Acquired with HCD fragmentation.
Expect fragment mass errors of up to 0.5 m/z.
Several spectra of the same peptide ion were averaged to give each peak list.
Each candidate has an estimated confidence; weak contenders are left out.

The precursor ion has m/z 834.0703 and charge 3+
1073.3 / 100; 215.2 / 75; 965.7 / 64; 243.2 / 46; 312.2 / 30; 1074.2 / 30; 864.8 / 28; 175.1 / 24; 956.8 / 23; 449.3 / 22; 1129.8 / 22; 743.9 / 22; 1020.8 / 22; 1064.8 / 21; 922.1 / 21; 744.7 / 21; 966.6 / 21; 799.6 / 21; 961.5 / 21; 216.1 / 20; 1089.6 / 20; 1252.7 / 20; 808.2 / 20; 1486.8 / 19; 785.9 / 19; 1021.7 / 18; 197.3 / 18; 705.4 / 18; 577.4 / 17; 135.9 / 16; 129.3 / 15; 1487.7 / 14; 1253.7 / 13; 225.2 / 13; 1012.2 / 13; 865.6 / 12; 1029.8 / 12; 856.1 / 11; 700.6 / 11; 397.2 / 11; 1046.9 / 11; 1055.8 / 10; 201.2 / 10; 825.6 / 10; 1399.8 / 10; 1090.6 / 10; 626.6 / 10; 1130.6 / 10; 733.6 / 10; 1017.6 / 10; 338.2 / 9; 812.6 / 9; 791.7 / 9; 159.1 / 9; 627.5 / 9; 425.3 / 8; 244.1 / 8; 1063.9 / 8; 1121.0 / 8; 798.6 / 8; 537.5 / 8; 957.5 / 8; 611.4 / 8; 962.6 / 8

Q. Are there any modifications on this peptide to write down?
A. No, there is none to report.

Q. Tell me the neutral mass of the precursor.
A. A neutral mass of 2499.189 Da follows from (m/z − 1.00728) × 3.

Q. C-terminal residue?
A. Arginine, R.

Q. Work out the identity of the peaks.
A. 175.1 is y1+ | 312.2 is y2+ | 449.3 is y3+ | 577.4 is y4+ | 705.4 is y5+ | 961.5 is y7+ | 1089.6 is y8+ | 1252.7 is y9+ | 1399.8 is y10+ | 700.6 is y10++ | 1486.8 is y11+ | 743.9 is y11++ | 808.2 is y12++ | 864.8 is y13++ | 922.1 is y14++ | 965.7 is y15++ | 1029.8 is y16++ | 1073.3 is y17++ | 1129.8 is y18++ | 243.2 is b2+ | 338.2 is b3-H2O+ | 425.3 is b4-H2O+ | 825.6 is b14-H2O++ | 1017.6 is b17-H2O++ | 215.2 is a2+ | 225.2 is b2-H2O+ or y3++ | 1090.6 is y8+ iso1 | 1253.7 is y9+ iso1 | 1487.7 is y11+ iso1

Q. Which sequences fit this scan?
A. ELISQSDLQSFYQQQQQHHR
Reliability: very high, 99%

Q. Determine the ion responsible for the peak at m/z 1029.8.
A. The ion at m/z 1029.8 is y16++, corresponding to the last 16 residues (QSDLQSFYQQQQQHHR), charge 2+.

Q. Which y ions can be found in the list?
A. y1, y2, y3, y4, y5, y7, y8, y9, y10, y11, y12, y13, y14, y15, y16, y17 and y18.